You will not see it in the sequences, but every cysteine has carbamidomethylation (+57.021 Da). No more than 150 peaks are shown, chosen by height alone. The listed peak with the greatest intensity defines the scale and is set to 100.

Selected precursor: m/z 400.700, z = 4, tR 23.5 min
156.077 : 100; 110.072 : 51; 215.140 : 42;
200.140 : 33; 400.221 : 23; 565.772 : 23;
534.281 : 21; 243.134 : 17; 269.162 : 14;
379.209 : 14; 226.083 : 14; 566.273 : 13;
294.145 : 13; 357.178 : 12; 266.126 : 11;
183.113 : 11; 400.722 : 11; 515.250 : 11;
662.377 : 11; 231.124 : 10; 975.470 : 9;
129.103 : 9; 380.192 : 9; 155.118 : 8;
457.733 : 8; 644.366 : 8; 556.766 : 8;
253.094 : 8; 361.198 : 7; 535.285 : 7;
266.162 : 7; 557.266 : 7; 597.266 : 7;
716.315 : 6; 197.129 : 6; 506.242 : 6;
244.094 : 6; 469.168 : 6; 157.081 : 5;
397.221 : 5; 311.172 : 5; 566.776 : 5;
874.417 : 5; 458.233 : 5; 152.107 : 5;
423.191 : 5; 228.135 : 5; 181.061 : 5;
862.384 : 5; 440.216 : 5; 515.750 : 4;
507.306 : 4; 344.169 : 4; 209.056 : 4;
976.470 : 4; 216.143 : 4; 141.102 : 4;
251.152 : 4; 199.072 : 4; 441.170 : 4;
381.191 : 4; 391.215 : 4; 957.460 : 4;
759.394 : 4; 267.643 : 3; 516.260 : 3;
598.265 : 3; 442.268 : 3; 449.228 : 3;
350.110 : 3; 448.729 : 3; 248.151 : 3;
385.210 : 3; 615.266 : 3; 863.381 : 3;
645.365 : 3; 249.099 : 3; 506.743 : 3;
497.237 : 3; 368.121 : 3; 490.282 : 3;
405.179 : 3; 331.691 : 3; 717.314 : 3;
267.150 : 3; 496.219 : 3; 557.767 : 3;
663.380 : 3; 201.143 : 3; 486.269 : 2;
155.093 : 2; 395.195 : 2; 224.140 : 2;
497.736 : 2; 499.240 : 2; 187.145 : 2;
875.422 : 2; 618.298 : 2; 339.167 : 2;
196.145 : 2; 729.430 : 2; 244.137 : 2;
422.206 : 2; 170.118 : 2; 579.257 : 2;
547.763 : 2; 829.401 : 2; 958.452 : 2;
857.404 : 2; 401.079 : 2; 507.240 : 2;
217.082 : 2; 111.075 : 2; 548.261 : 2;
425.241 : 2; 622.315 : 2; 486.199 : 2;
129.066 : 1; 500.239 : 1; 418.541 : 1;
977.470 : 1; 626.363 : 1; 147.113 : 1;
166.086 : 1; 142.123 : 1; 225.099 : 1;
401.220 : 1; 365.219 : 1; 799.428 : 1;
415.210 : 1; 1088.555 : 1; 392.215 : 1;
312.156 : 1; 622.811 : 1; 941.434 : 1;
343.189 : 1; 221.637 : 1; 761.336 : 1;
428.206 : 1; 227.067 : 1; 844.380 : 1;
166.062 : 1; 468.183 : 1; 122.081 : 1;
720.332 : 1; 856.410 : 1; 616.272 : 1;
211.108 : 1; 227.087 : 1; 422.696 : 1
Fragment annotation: Imm-H (110.072), Imm-H iso1 (111.075), y1+ (156.077), y1+ iso1 (157.081), internal TD-H2O (199.072), internal NI-CO (200.140), internal NI-CO iso1 (201.143), a2+ (215.140), a2+ iso1 (216.143), internal TD (217.082), internal DH-CO (225.099), internal EN-H2O (226.083), internal EN-H2O iso1 (227.087), internal NI (228.135), b2+ (243.134), internal EN (244.094), b2+ iso1 (244.137), y2-H2O+ (251.152), internal DH (253.094), internal HQ (266.126), internal HK (266.162), y6+++ (267.150), y4++ (267.643), y2+ (269.162), y5++ (331.691), b3-H2O+ (339.167), b3+ (357.178), internal DDH (368.121), y3-H2O+ (379.209), y3-NH3+ (380.192), internal DHK (381.191), y3+ (397.221), y10+++ (415.210), y7-H2O++ (448.729), y7-H2O++ iso1 (449.228), y7++ (457.733), y7++ iso1 (458.233), internal TDDH (469.168), internal DDHK (496.219), y8-H2O++ (506.242), y8-H2O++ iso1 (506.743), y8-H2O++ iso2 (507.240), internal KHQI (507.306), y8++ (515.250), y8++ iso1 (515.750), y4+ (534.281), y4+ iso1 (535.285), y9-H2O++ (556.766), y9-H2O++ iso1 (557.266), y9-H2O++ iso2 (557.767), y9++ (565.772), y9++ iso1 (566.273), y9++ iso2 (566.776), y10++ (622.315), y10++ iso1 (622.811), y5+ (662.377), y5+ iso1 (663.380), y6+ (799.428)
Proposed peptide: LENITDDHKHQIH - 90%
Modifications: none; Theoretical neutral mass: 1598.7801 Da; Bond coverage: 11 of 12; Taxon: Homo sapiens; Observed mass: 1598.771 Da; Stretches of unproven order: L1-E2

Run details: Species of origin: Homo sapiens. Precursor fragmentation: HCD.